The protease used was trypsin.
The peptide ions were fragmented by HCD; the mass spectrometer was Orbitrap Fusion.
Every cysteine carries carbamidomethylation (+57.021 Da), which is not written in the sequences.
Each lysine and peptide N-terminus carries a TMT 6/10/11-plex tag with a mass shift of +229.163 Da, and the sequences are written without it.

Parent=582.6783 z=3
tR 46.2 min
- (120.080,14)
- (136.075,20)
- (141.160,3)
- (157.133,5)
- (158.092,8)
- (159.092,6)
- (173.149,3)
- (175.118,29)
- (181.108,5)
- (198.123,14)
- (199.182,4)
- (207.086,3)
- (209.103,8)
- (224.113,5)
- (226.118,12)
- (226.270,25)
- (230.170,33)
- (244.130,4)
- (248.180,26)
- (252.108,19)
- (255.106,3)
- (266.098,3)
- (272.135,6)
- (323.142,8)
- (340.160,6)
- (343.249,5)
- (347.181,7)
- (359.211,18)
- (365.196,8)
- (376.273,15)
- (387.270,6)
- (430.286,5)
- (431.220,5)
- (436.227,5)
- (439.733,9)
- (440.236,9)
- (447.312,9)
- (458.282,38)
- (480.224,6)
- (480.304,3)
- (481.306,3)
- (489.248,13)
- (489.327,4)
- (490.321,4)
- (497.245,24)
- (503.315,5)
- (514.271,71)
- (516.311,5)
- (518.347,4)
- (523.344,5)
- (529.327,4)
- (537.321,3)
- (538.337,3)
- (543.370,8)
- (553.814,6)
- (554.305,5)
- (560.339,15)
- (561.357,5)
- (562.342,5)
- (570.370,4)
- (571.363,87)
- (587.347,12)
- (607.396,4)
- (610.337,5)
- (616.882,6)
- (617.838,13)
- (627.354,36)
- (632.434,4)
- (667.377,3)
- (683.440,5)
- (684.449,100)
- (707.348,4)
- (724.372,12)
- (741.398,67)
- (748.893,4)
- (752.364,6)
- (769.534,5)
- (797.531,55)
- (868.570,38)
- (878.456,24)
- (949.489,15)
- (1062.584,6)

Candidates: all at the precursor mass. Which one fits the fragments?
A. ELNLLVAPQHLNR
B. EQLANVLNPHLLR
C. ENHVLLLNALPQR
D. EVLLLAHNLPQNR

Candidate D.

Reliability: very high, 99%
What each peak is: 158.092 y1-NH3, 175.118 y1, 181.108 int AH-CO, 198.123 int PQ-CO, 209.103 int AH, 224.113 int HN-CO, 226.118 int PQ, 230.170 tag ion, 252.108 int HN, 272.135 y2-NH3, 323.142 int AHN, 340.160 int PQN, 359.211 b1, 430.286 a2, 431.220 y7-NH3(2+), 436.227 int LAHN, 439.733 y7(2+), 440.236 y7(2+) iso1, 458.282 b2, 497.245 y4-NH3, 503.315 b7(2+), 514.271 y4, 543.370 a3, 560.339 b8(2+), 571.363 b3, 610.337 y5-NH3, 616.882 b9(2+), 627.354 y5, 684.449 b4, 724.372 y6-NH3, 741.398 y6, 769.534 a5, 797.531 b5, 868.570 b6, 878.456 y7, 949.489 y8, 1062.584 y9